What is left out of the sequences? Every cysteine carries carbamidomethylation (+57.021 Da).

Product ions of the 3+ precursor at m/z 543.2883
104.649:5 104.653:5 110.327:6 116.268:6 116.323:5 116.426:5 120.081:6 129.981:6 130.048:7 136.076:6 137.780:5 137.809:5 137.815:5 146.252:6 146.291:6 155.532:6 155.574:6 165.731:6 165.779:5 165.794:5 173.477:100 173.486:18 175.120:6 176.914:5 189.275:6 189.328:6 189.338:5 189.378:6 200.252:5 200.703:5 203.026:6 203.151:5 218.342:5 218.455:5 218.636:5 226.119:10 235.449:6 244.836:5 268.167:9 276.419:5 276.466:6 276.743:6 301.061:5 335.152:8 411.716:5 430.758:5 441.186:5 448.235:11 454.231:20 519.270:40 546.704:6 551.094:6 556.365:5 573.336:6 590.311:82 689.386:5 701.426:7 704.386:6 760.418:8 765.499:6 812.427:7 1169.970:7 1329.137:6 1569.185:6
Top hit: ATIEPQLDAVAAICR
Probability correct: 0.99
Competing matches: none in contention
Modifications: only the fixed ones
Chemical formula: C69H118N20O23S
Monoisotopic mass: 1626.8399 Da
Precursor mass error: +1.9 ppm
Intensity explained: 31%
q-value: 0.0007
From protein: Glycolate oxidase, subunit GlcD, putative (DVU_0390, Q72F25)
Location: 289-303
Species: Nitratidesulfovibrio vulgaris
Order not fixed by the main ion series: A1-D8
Fragment assignments: 175.12: y1, 335.15: y2, 448.24: y3, 519.27: y4, 590.31: y5, 689.39: y6, 760.42: y7, 268.17: b3-H2O, 454.23: internal PQLD

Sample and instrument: The biological material was derived from Nitratidesulfovibrio vulgaris str. Hildenborough. Conditions of this sample: strain: Hildenborough DSM 644; material: whole cell pellet; treatment: no sulfamethoxazole; dose: 0 µM; medium: hydrogen, acetate, sulfate; time: day 31, late stationary phase; extract: tryptic digest of crude extract. Proteolysis was carried out with trypsin. Acquired on Orbitrap Fusion with HCD.